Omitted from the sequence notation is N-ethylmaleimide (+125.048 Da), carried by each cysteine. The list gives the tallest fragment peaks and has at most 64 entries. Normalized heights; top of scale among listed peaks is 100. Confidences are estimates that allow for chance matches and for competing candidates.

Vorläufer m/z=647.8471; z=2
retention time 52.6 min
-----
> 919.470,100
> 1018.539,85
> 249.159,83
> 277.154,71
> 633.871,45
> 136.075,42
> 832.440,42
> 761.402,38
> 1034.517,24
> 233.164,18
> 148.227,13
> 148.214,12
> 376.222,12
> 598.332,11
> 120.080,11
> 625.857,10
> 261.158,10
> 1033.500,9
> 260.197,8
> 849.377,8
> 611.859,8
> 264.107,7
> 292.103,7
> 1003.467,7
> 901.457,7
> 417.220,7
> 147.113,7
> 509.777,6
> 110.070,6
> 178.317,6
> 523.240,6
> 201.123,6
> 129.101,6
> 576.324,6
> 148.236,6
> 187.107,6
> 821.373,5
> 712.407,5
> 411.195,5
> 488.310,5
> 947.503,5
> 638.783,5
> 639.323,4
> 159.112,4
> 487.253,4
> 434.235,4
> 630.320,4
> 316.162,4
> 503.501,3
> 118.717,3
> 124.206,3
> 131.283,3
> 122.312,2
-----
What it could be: {"YLVSAGTDEVIK": "99%"}
Mods: none
Chemical formula: C58H95N13O20
Monoisotopic mass: 1293.6816 Da
Mass error: -1.5 ppm
Cleavages seen: 7 of 11
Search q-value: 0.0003
Observed mass: 1293.680 Da
Matched peaks: 147.113 (y1); 260.197 (y2); 488.310 (y4); 761.402 (y7); 832.440 (y8); 919.470 (y9); 1018.539 (y10); 509.777 (y10++); 277.154 (b2); 376.222 (b3); 129.101 (y1-H2O); 901.457 (y9-H2O); 249.159 (a2); 159.112 (internal-VS-CO); 187.107 (internal-VS); 136.075 (imm. Y)

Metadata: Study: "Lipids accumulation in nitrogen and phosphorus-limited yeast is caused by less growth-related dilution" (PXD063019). Species in the dataset: Yarrowia lipolytica and Rhodotorula toruloides. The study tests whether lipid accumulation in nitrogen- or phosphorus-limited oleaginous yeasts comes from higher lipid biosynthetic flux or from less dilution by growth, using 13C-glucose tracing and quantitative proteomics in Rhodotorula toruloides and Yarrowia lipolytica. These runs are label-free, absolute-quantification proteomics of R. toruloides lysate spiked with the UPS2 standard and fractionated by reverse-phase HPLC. For digestion, trypsin was used. Fragmented by HCD.